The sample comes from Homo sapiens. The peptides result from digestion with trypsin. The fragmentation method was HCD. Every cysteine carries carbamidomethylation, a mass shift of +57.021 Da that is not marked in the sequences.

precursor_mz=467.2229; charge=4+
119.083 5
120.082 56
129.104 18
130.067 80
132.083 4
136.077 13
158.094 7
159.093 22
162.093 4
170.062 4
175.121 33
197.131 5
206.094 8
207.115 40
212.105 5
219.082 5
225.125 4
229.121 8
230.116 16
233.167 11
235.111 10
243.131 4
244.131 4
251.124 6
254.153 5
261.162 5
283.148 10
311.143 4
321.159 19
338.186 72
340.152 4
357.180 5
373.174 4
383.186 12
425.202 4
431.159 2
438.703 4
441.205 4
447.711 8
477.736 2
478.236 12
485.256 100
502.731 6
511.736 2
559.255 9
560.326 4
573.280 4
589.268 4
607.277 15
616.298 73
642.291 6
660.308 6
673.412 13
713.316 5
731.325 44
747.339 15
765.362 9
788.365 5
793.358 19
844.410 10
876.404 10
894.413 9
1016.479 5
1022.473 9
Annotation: 175.121: y1; 338.186: y2; 485.256: y3; 243.131: y3(2+); 616.298: y4; 731.325: y5; 844.410: y6; 235.111: b2; 478.236: b4; 607.277: b5; 793.358: b6; 894.413: b7; 447.711: b7(2+); 1022.473: b8; 511.736: b8(2+); 158.094: y1-NH3; 321.159: y2-NH3; 713.316: y5-H2O; 477.736: y7-H2O(2+); 589.268: b5-H2O; 876.404: b7-H2O; 438.703: b7-H2O(2+); 502.731: b8-H2O(2+); 207.115: a2; 765.362: a6; 212.105: TQ-H2O internal; 229.121: LD internal; 230.116: TQ internal; 244.131: KD internal; 283.148: FY-CO internal; 311.143: FY internal; 357.180: QLD internal; 373.174: KDE internal; 431.159: DEW internal; 559.255: KDEW internal; 120.082: immonium F; 136.077: immonium Y; 159.093: immonium W
Peptide: SFKDEWTQLDMFYR (prob. 0.99)
PTMs: none | Chemical formula: C86H120N20O25S | Precursor error: +9.1 ppm | Intensity explained: 74% | Bond coverage: 11 of 13 | Protein match: L-aminoadipate-semialdehyde dehydrogenase-phosphopantetheinyl transferase (AASDHPPT, Q9NRN7) | Protein positions: 162-175